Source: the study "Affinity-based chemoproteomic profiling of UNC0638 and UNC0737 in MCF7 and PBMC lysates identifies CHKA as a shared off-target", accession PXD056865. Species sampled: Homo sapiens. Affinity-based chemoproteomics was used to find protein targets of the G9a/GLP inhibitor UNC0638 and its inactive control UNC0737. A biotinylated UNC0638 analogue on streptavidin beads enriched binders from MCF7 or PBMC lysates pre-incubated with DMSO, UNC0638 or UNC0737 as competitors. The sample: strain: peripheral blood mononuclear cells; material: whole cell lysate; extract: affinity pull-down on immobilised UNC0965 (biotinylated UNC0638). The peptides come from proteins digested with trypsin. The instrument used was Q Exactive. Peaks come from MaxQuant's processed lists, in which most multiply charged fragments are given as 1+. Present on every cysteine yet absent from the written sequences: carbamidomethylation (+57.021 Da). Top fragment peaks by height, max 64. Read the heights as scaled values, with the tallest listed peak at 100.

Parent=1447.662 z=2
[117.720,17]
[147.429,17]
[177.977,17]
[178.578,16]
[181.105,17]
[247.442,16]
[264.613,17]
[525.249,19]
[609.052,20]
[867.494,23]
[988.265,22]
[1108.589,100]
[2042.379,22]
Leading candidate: DGSFCPIVMCGDFNSVPGSPLYSFIK
Assignment confidence: 60%
Competing matches: none
Precursor neutral mass: 2893.309 Da
Labelled peaks:
- y7, 867.494
- y10, 1108.589